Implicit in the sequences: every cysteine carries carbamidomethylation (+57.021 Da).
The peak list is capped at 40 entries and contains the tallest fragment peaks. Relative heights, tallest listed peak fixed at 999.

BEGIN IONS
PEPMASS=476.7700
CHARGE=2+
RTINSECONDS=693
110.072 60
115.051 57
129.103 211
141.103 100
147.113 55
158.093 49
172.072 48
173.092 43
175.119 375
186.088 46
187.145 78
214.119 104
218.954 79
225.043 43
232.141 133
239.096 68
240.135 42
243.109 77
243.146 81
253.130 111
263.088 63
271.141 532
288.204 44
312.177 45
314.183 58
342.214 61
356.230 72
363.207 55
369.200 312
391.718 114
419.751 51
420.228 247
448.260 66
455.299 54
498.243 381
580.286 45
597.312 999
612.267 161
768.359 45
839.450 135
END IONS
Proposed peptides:
#1 LK(gg)VEGHR	99%
Mods: a diglycine remnant of ubiquitin on K2
Formula: C40H69N15O12
Calculated monoisotopic mass: 951.5250 Da
Precursor mass error: +0.5 ppm
Share of listed intensity explained: 52%
Bonds covered: 6 of 6
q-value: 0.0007
Precursor neutral mass: 951.525 Da
Stretches of unproven order: none
Peak assignments:
y5: 597.312
y4: 498.243
y1: 175.119
y3: 369.200
y6²⁺: 420.228
y6: 839.450
b2: 356.230
int K(gg)V: 342.214
Imm-H: 110.072
b3: 455.299
y1-NH3: 158.093
y5-NH3: 580.286
y2: 312.177

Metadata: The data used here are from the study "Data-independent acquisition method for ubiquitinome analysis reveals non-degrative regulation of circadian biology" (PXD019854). The sample comes from Homo sapiens. The sample: strain: U2OS; material: cells; treatment: MG132 (proteasome inhibitor); dose: 10 µM; time: 4 h; medium: DMEM with 10% fetal bovine serum; extract: diGly (K-ε-GG) antibody enrichment; fraction: pool P1. For digestion, trypsin was used. Instrument: Q Exactive, HCD.